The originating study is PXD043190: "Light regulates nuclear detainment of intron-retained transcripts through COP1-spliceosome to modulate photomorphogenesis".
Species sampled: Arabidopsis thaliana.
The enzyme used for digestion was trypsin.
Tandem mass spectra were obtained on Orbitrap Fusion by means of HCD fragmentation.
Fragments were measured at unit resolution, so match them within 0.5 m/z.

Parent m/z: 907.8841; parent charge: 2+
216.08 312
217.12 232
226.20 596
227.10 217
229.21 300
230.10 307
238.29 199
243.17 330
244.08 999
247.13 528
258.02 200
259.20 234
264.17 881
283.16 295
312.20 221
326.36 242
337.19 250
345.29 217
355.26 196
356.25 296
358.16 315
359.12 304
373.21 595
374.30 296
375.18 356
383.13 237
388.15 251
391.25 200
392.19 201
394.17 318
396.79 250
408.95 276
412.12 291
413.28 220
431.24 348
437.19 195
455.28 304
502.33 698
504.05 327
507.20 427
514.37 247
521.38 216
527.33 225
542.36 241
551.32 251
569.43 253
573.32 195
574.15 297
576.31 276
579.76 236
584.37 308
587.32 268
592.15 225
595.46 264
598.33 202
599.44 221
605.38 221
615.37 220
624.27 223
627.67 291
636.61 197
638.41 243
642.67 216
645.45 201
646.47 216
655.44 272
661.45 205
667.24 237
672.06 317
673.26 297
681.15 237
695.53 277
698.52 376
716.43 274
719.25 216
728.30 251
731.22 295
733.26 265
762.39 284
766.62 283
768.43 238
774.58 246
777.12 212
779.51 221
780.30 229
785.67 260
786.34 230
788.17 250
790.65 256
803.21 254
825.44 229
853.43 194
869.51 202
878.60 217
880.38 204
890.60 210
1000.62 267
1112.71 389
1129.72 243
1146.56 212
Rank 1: NEEELTSLDDYIENM
Estimated probability: 99%
PTMs: none
Monoisotopic mass: 1813.7564 Da
Mass error: -1.5 ppm
Matched intensity: 22%
Bond coverage: 7 of 14
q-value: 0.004
Measured neutral mass: 1813.754 Da
Termini: one end was not made by the enzyme
Stretches of unproven order: N1-E2, S7-D10, Y11-E13, N14-M15
Labelled peaks:
| m/z | ion |
|---|---|
| 264.17 | y2 |
| 244.08 | b2 |
| 373.21 | b3 |
| 502.33 | b4 |
| 615.37 | b5 |
| 716.43 | b6 |
| 1146.56 | b10 |
| 226.20 | b2-H2O |
| 355.26 | b3-H2O |
| 356.25 | b3-NH3 |
| 598.33 | b5-NH3 |
| 786.34 | b7-NH3 |
| 216.08 | a2 |
| 345.29 | a3 |
| 587.32 | a5 |